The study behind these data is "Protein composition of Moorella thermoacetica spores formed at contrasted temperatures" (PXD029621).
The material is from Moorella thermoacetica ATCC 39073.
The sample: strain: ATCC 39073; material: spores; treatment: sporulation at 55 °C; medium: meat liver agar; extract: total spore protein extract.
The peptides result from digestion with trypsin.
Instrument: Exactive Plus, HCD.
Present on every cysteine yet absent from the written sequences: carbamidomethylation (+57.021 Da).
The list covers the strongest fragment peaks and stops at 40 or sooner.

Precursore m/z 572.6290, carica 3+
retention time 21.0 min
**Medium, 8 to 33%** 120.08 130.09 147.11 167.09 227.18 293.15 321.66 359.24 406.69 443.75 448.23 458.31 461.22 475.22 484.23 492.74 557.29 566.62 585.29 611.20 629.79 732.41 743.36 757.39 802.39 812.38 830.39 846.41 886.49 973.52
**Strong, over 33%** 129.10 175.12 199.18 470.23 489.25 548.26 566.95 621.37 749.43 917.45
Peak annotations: y1 +R = 175.12; y3 +AL = 359.24; y4 +V = 458.31; y5 +Y = 621.37; y6 +Q = 749.43; y7 +H = 886.49; y7++ = 443.75; y8 +S = 973.52; b4 = 448.23; b5 +H = 585.29; b5++ = 293.15; b6++ +G = 321.66; b7 +T = 743.36; b8 +S = 830.39; b9++ +H = 484.23; b10++ +Q = 548.26; b11++ +Y = 629.79; y6-NH3 = 732.41; y10-H2O++ = 557.29; b8-H2O = 812.38; b8-H2O++ = 406.69; b9-H2O++ = 475.22; a8 = 802.39; precursor-H2O+++ = 566.62; precursor-NH3+++ = 566.95
Plausible peptides:
* RYGAHGTSHQYVALR - 99%
Modifications: none; Formula: C75H114N26O21; Mass error: -0.0 ppm; Explained intensity: 63%; Backbone bonds with an ion: 10 of 14; Measured neutral mass: 1714.865 Da